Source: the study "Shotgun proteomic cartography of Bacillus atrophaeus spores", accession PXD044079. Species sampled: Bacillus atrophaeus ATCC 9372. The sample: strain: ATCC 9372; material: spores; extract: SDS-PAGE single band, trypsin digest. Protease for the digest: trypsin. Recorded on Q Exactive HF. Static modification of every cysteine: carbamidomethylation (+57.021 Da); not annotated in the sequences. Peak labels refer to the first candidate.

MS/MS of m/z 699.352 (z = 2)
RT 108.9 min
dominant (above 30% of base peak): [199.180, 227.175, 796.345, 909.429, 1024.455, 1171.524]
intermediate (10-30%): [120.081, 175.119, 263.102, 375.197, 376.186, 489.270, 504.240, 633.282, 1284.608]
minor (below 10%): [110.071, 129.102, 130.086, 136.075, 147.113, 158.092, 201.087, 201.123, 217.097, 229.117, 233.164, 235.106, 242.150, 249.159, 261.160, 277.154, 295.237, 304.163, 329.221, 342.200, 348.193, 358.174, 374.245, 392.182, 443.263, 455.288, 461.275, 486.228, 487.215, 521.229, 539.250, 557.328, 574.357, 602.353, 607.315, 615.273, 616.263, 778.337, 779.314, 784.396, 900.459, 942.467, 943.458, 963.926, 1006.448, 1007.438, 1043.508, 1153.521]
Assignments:
175.119 y1 +R
304.163 y2 +E
375.197 y3 +A
504.240 y4 +E
633.282 y5 +E
796.345 y6 +Y
909.429 y7 +L
1024.455 y8 +D
1171.524 y9 +F
1284.608 y10 +L
227.175 b2 +IL
374.245 b3 +F
489.270 b4 +D
602.353 b5 +L
158.092 y1-NH3
358.174 y3-NH3
486.228 y4-H2O
487.215 y4-NH3
615.273 y5-H2O
778.337 y6-H2O
779.314 y6-NH3
1006.448 y8-H2O
1007.438 y8-NH3
1153.521 y9-H2O
199.180 a2
461.275 a4
574.357 a5
201.087 internal EA
201.123 internal DL-CO
229.117 internal DL
233.164 internal LF-CO
235.106 internal FD-CO
249.159 internal LY-CO
261.160 internal LF
263.102 internal FD
277.154 internal LY
376.186 internal LFD
392.182 internal DLY
539.250 internal FDLY
120.081 F immonium
136.075 Y immonium
Possible peptides:
- ILFDLYEEAER, 99%
PTMs: none
Theoretical neutral mass: 1396.6874 Da
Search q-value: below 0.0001
Protein: 3-hydroxyisobutyrate dehydrogenase (BATR1942_02815, A0ABM5LUM6)
Protein positions: 262-272
Organism: Bacillus atrophaeus
Observed mass: 1396.689 Da
Residues whose order the peaks leave open: none